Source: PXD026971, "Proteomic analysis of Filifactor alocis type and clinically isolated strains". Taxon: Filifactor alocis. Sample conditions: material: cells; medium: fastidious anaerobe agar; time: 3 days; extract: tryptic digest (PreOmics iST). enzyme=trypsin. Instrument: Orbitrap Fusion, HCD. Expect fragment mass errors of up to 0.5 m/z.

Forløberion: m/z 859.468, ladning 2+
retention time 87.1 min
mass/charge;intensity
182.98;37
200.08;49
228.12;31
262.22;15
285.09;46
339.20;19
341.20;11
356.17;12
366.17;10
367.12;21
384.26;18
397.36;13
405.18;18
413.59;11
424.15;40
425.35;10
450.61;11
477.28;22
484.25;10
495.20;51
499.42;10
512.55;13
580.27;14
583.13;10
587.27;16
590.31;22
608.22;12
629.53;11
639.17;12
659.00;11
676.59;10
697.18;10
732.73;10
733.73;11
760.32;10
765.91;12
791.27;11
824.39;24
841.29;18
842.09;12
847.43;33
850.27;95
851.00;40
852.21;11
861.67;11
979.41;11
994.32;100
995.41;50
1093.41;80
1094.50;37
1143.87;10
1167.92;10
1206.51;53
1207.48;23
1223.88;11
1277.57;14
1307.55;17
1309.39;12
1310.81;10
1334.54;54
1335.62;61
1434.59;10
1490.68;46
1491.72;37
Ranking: {"QVGVGAIVFQELSNTR": "99%"}
PTMs: none
Chemical formula: C75H124N22O24
Theoretical neutral mass: 1716.9159 Da
Share of listed intensity explained: 62%
Cleavages seen: 10 of 15
From protein: Arginine--tRNA ligase (argS, D6GS34)
Species: Filifactor alocis
Observed mass: 1716.921 Da
Stretches of unproven order: Q1-V2, Q10-E11, S13-R16
Matched peaks: y4 (477.28), y5 +L (590.31), y7 +QE (847.43), y8 +F (994.32), y9 +V (1093.41), y10 +I (1206.51), y11 +A (1277.57), y12 +G (1334.54), y14 +GV (1490.68), b2 +QV (228.12), b3 +G (285.09), b4 +V (384.26), b4-H2O (366.17), b4-NH3 (367.12), b5-NH3 (424.15), b6-NH3 (495.20), b7-NH3 (608.22), a2 (200.08), a4 (356.17), a6 (484.25), precursor-H2O++ (850.27), y8 iso1 (995.41), y9 iso1 (1094.50), y10 iso1 (1207.48), y14 iso1 (1491.72)